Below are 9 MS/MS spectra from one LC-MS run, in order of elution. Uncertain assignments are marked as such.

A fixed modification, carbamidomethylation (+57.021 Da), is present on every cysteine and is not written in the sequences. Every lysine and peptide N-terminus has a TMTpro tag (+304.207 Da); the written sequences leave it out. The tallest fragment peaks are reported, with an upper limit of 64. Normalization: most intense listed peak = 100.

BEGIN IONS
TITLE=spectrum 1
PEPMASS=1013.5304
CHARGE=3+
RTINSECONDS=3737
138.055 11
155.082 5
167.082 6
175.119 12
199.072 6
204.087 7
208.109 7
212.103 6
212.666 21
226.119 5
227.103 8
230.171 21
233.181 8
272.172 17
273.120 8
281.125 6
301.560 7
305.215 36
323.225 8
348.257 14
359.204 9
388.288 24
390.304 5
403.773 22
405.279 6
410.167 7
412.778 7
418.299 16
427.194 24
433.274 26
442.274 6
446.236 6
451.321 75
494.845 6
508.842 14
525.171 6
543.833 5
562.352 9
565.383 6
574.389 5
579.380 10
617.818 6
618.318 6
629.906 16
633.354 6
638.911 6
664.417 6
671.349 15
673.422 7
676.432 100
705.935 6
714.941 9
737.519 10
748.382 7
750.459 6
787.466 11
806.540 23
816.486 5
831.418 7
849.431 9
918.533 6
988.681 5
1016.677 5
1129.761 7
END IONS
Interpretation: KS(ph)PLIESTANM(ox)ENNQPQK at M+1
Confidence: 0.98
Other possibilities: none in contention
Matched intensity: 46% | Species: Mus musculus
Fragment matches: 451.321 y1, 579.380 y2, 676.432 y3, 918.533 y5, 737.519 b1, 562.352 y2-NH3, 787.466 y4-NH3, 806.540 b2-H3PO4, 403.773 b2-H3PO4^2+, 1016.677 b4-H3PO4, 508.842 b4-H3PO4^2+, 1129.761 b5-H3PO4, 565.383 b5-H3PO4^2+, 629.906 b6-H3PO4^2+, 673.422 b7-H3PO4^2+, 816.486 b10-H3PO4^2+, 226.119 internal QP, 305.215 cleaved tag

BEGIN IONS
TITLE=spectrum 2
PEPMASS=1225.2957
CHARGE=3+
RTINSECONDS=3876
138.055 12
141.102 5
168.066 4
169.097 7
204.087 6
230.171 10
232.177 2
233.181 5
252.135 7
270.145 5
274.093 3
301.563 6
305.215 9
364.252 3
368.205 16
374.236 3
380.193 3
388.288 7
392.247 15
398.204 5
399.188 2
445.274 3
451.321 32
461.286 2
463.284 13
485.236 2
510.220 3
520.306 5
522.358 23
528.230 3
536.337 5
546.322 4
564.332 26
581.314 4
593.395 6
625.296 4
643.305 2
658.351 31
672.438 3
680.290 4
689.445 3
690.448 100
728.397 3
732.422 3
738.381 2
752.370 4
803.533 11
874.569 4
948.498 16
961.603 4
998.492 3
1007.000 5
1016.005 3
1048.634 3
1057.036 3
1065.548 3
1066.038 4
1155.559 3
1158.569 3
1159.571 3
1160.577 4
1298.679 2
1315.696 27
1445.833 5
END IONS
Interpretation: SATPATDGRAT(ph)PATEESTVPATQSSALPAAK at M+1
Confidence: 0.95
Other possibilities: none in contention
Matched intensity: 73% | Species: Mus musculus
Fragment matches: 451.321 y1, 522.358 y2, 593.395 y3, 690.448 y4, 803.533 y5, 874.569 y6, 961.603 y7, 1048.634 y8, 1445.833 y12, 392.247 b1, 463.284 b2, 564.332 b3, 732.422 b5, 948.498 b7, 581.314 b9^2+, 672.438 y4-H2O, 445.274 b2-H2O, 546.322 b3-H2O, 1315.696 b11-H3PO4, 658.351 b11-H3PO4^2+, 1016.005 b18-H3PO4^2+, 364.252 a1, 536.337 a3, 141.102 internal PA-CO, 169.097 internal PA, 252.135 internal ATP-H2O, 270.145 internal ATP, 398.204 internal PATQ, 399.188 internal PATE, 485.236 internal PATQS, 528.230 internal PATEE, 305.215 cleaved tag

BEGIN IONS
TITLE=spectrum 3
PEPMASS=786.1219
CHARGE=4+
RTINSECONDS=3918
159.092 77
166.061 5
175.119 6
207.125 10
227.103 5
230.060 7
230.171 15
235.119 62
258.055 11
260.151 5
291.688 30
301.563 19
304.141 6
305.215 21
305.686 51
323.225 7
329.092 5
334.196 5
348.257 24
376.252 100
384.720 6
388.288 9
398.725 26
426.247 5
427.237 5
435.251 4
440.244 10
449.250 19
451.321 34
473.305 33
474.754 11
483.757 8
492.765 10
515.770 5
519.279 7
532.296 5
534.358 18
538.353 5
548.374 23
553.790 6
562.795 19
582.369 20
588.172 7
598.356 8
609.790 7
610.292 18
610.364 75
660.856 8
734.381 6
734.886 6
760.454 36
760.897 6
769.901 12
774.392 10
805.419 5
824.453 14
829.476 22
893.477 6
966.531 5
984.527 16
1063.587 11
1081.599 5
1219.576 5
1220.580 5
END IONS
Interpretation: APHWTSAS(ph)LTEAAAHPHS(ph)PEM(ox)K at M+1
Confidence: 0.55
Other possibilities: APHWTS(ph)ASLTEAAAHPHS(ph)PEM(ox)K at M+1 (0.25); APHWT(ph)SASLTEAAAHPHS(ph)PEM(ox)K at M+1 (0.20)
Species: Mus musculus
Fragment matches for the leading candidate: 451.321 y1, 598.356 y2, 824.453 y4, 376.252 b1, 473.305 b2, 610.364 b3, 305.686 b3^2+, 398.725 b4^2+, 449.250 b5^2+, 984.527 b6, 492.765 b6^2+, 534.358 y2-CH4SO, 760.454 y4-CH4SO, 893.477 y5-H3PO4, 515.770 y6-H3PO4^2+, 440.244 b5-H2O^2+, 483.757 b6-H2O^2+, 519.279 b7-H2O^2+, 562.795 b8-H3PO4^2+, 734.381 b11-H3PO4^2+, 769.901 b12-H3PO4^2+, 805.419 b13-H3PO4^2+, 348.257 a1, 582.369 a3, 207.125 internal PH-CO, 227.103 internal PE, 235.119 internal PH, 159.092 imm(W), 305.215 cleaved tag, 734.886 b11-H3PO4^2+ isotope

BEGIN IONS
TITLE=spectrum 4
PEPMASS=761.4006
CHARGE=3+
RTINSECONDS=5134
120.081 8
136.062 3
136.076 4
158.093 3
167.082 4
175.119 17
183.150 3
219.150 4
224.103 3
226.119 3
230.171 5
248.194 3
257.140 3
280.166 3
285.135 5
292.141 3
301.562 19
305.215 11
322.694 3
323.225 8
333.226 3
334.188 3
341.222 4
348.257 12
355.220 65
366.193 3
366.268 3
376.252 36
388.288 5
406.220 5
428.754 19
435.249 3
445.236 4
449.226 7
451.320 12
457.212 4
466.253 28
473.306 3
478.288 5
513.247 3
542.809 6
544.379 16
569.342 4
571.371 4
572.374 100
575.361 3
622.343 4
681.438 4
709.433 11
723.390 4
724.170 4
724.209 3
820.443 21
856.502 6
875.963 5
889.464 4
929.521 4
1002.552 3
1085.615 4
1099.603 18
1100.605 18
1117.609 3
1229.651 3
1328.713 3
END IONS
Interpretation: APVHFVEPLS(ph)PTGVPGHR at M+1
Confidence: 0.99
Other possibilities: none in contention
Matched intensity: 75% | Species: Mus musculus
Fragment matches: 175.119 y1, 466.253 y4, 622.343 y6, 723.390 y7, 820.443 y8, 376.252 b1, 473.306 b2, 572.374 b3, 709.433 b4, 355.220 b4^2+, 856.502 b5, 428.754 b5^2+, 478.288 b6^2+, 542.809 b7^2+, 158.093 y1-NH3, 449.226 y4-NH3, 889.464 y9-H3PO4, 445.236 y9-H3PO4^2+, 1002.552 y10-H3PO4, 1099.603 y11-H3PO4, 348.257 a1, 544.379 a3, 681.438 a4, 257.140 internal HF-CO, 285.135 internal HF, 292.141 internal PGH, 334.188 internal PVH, 513.247 internal HFVE, 120.081 imm(F), 305.215 cleaved tag, 1100.605 y11-H3PO4 isotope

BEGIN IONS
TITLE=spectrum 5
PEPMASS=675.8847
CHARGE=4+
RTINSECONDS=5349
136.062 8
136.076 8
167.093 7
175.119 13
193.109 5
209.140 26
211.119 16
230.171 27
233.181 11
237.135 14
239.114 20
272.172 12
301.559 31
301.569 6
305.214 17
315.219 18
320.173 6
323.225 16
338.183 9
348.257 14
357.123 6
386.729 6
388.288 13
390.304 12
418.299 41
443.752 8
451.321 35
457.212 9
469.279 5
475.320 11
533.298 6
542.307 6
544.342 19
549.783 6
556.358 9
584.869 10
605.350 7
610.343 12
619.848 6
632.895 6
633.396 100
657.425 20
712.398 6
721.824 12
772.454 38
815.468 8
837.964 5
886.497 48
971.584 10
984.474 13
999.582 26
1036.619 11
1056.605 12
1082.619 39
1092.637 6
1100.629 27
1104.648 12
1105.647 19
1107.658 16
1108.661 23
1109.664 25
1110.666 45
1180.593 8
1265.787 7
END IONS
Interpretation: IGS(ph)LDNITHVPGGGNKK at M+1
Confidence: 0.99
Other possibilities: none in contention
Matched intensity: 51% | Species: Mus musculus
Fragment matches: 451.321 y1, 556.358 y5^2+, 584.869 y6^2+, 1265.787 y7, 633.396 y7^2+, 418.299 b1, 475.320 b2, 984.474 b6, 544.342 b3-H3PO4, 657.425 b4-H3PO4, 772.454 b5-H3PO4, 886.497 b6-H3PO4, 999.582 b7-H3PO4, 1100.629 b8-H3PO4, 1180.593 b8-H2O, 390.304 a1, 209.140 internal HV-CO, 211.119 internal TH-CO, 237.135 internal HV, 239.114 internal TH, 320.173 internal THV-H2O, 338.183 internal THV, 815.468 internal PGGGNK, 305.214 cleaved tag

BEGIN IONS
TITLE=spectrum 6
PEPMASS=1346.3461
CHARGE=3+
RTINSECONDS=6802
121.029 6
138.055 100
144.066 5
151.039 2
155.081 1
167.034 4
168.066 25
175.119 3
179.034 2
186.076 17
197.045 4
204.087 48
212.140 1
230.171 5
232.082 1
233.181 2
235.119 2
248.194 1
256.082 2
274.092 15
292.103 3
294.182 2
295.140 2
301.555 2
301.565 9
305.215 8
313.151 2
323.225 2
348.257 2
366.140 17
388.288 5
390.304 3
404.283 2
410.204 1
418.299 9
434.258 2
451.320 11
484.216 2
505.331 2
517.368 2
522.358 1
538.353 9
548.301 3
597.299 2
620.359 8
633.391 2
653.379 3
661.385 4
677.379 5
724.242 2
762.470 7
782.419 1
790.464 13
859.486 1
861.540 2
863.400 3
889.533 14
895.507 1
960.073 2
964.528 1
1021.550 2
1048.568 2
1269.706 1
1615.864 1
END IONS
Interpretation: LSDGLVPSQGNIEHPTGGPPVVTAEDTS(ph)LEDSK at M+2
Confidence: 0.65
Other possibilities: LSDGLVPSQGNIEHPTGGPPVVTAEDT(ph)SLEDSK at M+2 (0.10); LSDGLVPSQGNIEHPTGGPPVVT(ph)AEDTSLEDSK at M+2 (0.05)
Species: Mus musculus
Fragment matches for the leading candidate: 451.320 y1, 538.353 y2, 653.379 y3, 782.419 y4, 895.507 y5, 418.299 b1, 505.331 b2, 620.359 b3, 677.379 b4, 790.464 b5, 889.533 b6, 964.528 y6-H3PO4, 390.304 a1, 762.470 a5, 861.540 a6, 305.215 cleaved tag

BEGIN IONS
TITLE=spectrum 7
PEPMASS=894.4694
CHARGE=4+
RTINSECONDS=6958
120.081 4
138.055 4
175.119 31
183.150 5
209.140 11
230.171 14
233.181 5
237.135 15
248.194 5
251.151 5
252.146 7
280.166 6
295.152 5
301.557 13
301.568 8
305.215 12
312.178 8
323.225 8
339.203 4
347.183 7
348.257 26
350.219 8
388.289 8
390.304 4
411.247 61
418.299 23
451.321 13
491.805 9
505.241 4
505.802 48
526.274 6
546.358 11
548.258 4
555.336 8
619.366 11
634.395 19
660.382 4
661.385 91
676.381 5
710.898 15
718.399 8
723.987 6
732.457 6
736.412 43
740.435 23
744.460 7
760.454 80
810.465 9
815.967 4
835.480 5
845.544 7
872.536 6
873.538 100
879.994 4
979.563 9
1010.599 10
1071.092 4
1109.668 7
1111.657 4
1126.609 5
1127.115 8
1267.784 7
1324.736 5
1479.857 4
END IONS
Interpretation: LQDVIHVQGGS(ph)PLQAS(ph)PDKVPLDVHR at M+1
Confidence: 0.99
Other possibilities: none in contention
Matched intensity: 79% | Species: Mus musculus
Fragment matches: 175.119 y1, 312.178 y2, 411.247 y3, 526.274 y4, 736.412 y6, 835.480 y7, 1267.784 y8, 634.395 y8^2+, 1479.857 y10, 740.435 y10^2+, 418.299 b1, 546.358 b2, 661.385 b3, 760.454 b4, 873.538 b5, 1010.599 b6, 505.802 b6^2+, 1109.668 b7, 555.336 b7^2+, 619.366 b8^2+, 676.381 b10^2+, 295.152 y2-NH3, 718.399 y6-H2O, 810.465 y12-H3PO4^2+, 979.563 y15-H3PO4^2+, 710.898 b11-H3PO4^2+, 815.967 b13-H3PO4^2+, 879.994 b14-H3PO4^2+, 390.304 a1, 732.457 a4, 845.544 a5, 209.140 internal HV-CO, 237.135 internal HV, 251.151 internal IH, 339.203 internal PLQ, 350.219 internal VIH, 744.460 internal PDKV, 305.215 cleaved tag

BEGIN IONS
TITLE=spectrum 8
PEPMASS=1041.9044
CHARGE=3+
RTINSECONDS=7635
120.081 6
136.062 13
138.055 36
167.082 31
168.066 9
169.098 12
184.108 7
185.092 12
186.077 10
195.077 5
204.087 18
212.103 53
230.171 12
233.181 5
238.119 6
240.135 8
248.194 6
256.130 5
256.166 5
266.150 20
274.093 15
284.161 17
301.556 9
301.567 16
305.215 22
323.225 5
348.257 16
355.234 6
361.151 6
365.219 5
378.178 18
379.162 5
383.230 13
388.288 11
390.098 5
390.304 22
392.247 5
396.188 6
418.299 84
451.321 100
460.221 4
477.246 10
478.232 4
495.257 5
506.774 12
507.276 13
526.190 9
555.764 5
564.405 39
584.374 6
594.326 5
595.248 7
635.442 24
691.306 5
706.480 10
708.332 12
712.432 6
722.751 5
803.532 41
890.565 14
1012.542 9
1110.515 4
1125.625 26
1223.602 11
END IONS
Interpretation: LPS(ph)QGNELPNPSVVLSTNSPAALK at M+2
Confidence: 0.85
Other possibilities: none in contention
Matched intensity: 65% | Species: Mus musculus
Fragment matches: 451.321 y1, 564.405 y2, 635.442 y3, 706.480 y4, 803.532 y5, 890.565 y6, 418.299 b1, 1110.515 b7, 1223.602 b8, 584.374 b3-H3PO4, 712.432 b4-H3PO4, 1012.542 b7-H3PO4, 1125.625 b8-H3PO4, 390.304 a1, 167.082 internal PS-H2O, 169.098 internal PA, 184.108 internal PN-CO, 185.092 internal PS, 212.103 internal PN, 238.119 internal SPA-H2O, 240.135 internal PAA, 256.130 internal SPA, 256.166 internal AAL, 266.150 internal PSV-H2O, 284.161 internal PSV, 383.230 internal PSVV, 396.188 internal PNPS, 495.257 internal PNPSV, 594.326 internal PNPSVV, 305.215 cleaved tag

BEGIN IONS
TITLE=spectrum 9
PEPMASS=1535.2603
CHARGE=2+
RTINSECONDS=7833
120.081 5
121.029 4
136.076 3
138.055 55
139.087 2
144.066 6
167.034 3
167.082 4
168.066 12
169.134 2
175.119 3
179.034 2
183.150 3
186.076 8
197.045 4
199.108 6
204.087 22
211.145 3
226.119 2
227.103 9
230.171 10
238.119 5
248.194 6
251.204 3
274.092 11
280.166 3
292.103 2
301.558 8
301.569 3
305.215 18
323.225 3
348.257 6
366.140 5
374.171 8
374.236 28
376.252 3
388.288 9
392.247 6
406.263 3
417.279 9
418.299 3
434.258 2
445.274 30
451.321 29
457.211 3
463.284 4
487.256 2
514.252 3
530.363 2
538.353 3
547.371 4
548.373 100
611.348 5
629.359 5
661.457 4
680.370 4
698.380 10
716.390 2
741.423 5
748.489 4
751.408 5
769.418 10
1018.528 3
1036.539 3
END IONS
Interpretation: SAPS(ph)SAPST(ph)PLSTDAPEFLSIPK at M+1
Confidence: 0.15
Other possibilities: SAPS(ph)SAPSTPLST(ph)DAPEFLSIPK at M+1 (0.10); SAPS(ph)SAPSTPLS(ph)TDAPEFLSIPK at M+1 (0.10); SAPSS(ph)APST(ph)PLSTDAPEFLSIPK at M+1 (0.05)
Fragment matches for the leading candidate: 451.321 y1, 548.373 y2, 661.457 y3, 748.489 y4, 392.247 b1, 463.284 b2, 530.363 y2-H2O, 445.274 b2-H2O, 629.359 b4-H3PO4, 716.390 b5-H3PO4, 374.171 internal PEF, 487.256 internal PEFL, 514.252 internal PLSTD, 120.081 imm(F), 305.215 cleaved tag

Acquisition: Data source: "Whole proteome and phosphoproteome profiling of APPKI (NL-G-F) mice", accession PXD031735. Sample source (organism): Mus musculus. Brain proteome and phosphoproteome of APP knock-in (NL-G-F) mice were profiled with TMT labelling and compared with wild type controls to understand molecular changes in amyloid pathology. Sample conditions: material: brain. Proteins were cut into peptides with trypsin. Setup: Q Exactive HF, HCD.